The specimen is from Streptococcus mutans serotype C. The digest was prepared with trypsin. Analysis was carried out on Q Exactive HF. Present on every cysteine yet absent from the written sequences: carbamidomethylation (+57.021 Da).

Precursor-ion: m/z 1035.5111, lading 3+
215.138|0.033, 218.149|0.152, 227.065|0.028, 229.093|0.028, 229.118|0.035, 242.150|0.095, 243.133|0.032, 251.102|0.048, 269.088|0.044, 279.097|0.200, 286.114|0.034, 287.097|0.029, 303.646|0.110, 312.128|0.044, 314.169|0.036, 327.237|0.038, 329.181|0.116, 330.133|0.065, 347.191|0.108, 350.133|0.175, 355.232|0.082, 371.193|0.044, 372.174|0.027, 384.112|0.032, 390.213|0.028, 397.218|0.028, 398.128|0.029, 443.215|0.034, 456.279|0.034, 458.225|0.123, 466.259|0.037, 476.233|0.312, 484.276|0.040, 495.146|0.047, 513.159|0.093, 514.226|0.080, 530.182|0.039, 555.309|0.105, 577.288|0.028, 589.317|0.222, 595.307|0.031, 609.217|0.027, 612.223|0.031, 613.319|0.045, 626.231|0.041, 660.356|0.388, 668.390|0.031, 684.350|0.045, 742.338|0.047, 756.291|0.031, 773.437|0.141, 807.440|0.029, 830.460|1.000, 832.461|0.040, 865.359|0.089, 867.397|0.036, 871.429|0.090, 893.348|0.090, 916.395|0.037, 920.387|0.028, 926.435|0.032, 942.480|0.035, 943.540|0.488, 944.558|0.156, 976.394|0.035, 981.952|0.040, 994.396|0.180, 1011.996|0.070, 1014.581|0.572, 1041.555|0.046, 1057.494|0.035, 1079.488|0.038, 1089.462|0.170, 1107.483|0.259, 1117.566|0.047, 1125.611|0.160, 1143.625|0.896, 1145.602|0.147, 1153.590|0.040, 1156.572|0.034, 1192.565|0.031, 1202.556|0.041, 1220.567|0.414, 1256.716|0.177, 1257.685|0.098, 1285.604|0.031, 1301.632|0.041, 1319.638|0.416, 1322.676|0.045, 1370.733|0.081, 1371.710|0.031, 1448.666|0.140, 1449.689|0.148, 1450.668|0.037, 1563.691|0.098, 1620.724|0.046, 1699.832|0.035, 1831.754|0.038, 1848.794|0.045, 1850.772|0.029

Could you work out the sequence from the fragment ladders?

Charge 3+ and m/z 1035.5111 put the neutral mass of the precursor at 3103.511 Da.

y fragments, read from the C-terminus, starting with one water and one proton (19.018):
y2 218.149: +199.131 = tentatively A + K, order unknown
y3 347.191: +129.042 = E
y4 476.233: +129.042 = E
y5 589.317: +113.084 = L/I
y6 660.356: +71.039 = A
y7 773.437: +113.081 = L/I
y8 830.460: +57.023 = G
y9 943.540: +113.080 = L/I
y10 1014.581: +71.041 = A
y11 1143.625: +129.044 = E
y12 1256.716: +113.091 = L/I
From the last y ion up to MH+: 1847.80 = an open gap

b ladder as read from the N-terminus, with a proton (1.007) as the base:
b2 279.097: +278.090 = tentatively D + Y, or F + M, or M + M(+15.99), order unknown
b3 350.133: +71.036 = A
b 756.291: +406.158 = an open gap
b 893.348: +137.057 = H
b 994.396: +101.048 = T
b 1107.483: +113.087 = L/I
b 1220.567: +113.084 = L/I
b 1319.638: +99.071 = V
b 1448.666: +129.028 = E
b 1563.691: +115.025 = D
b 1620.724: +57.033 = G
b 1848.794: +228.070 = a mass that would fit N + N

Reading, N- to C-terminus: <gap 278.090>A<gap 406.158>HTLLVEDG<gap 228.070>LEALGLALEE<gap 199.131> (unresolved stretches are given as masses). Leu and Ile weigh the same, so both are written L.

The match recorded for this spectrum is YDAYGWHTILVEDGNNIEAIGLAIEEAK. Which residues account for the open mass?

Gap 278.090 -> YD (278.090)
Gap 406.158 -> YGW (406.164)
Gap 228.070 -> NN (228.086)
Gap 199.131 -> AK (199.132)
Peptide mass: 3103.514 Da (calculated).

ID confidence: very strong
Labelled peaks: {"218.149": "y2", "347.191": "y3", "476.233": "y4", "589.317": "y5", "660.356": "y6", "773.437": "y7", "830.460": "y8", "943.540": "y9", "1014.581": "y10", "1143.625": "y11", "1256.716": "y12", "1370.733": "y13", "279.097": "b2", "350.133": "b3", "756.291": "b6", "893.348": "b7", "994.396": "b8", "1107.483": "b9", "1220.567": "b10", "1319.638": "b11", "1448.666": "b12", "1563.691": "b13", "1620.724": "b14", "1848.794": "b16", "329.181": "y3-H2O", "458.225": "y4-H2O", "1125.611": "y11-H2O", "976.394": "b8-H2O", "1089.462": "b9-H2O", "1202.556": "b10-H2O", "1301.632": "b11-H2O", "916.395": "b16-NH3^2", "251.102": "a2", "865.359": "a7", "1079.488": "a9", "215.138": "internal TI", "229.093": "internal NN", "229.118": "internal VE", "242.150": "internal AIG", "243.133": "internal IE", "286.114": "internal GNN", "287.097": "internal DGN", "314.169": "internal IEA", "355.232": "internal AIGL", "371.193": "internal EAIG", "372.174": "internal IEE"}